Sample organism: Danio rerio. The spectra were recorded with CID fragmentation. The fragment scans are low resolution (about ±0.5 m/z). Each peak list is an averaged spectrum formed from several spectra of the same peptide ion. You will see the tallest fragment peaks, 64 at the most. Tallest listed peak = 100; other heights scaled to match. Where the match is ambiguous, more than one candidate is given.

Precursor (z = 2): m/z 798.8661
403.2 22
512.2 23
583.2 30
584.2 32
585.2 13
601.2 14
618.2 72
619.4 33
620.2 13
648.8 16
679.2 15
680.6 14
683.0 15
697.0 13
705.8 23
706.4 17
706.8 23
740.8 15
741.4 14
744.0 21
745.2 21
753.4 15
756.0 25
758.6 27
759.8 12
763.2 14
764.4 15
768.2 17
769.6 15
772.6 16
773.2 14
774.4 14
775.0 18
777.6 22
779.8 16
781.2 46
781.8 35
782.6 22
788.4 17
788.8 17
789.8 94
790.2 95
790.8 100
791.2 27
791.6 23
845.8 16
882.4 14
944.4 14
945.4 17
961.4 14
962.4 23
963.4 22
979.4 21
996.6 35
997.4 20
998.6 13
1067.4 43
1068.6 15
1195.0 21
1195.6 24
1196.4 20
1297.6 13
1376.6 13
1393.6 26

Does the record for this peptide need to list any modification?
No modification to report.

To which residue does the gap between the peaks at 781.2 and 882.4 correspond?
Delta = 101.2; match: threonine (T) (residue mass 101.0).

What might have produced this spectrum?
1. DANTGAANTYSQAQGK [firm, 99%]

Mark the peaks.
403.2 y4+ | 618.2 y6+ | 781.2 y7+ | 882.4 y8+ | 996.6 y9+ | 1067.4 y10+ | 1195.6 y12+ | 648.8 y13++ | 705.8 y14++ | 741.4 y15++ | 601.2 b7+ | 979.4 b10+ | 1393.6 b14+ | 764.4 y7-NH3+ | 512.2 b6-H2O+ | 583.2 b7-H2O+ | 584.2 b7-NH3+ | 961.4 b10-H2O+ | 962.4 b10-NH3+ | 1376.6 b14-NH3+ | 790.2 prec-H2O++ | 790.8 prec-NH3++ | 585.2 b7-NH3+ 13C | 997.4 y9+ 13C | 1068.6 y10+ 13C | 1196.4 y12+ 13C

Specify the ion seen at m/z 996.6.
The peak at m/z 996.6 belongs to y9+, i.e. the last 9 residues (NTYSQAQGK), charge 1+.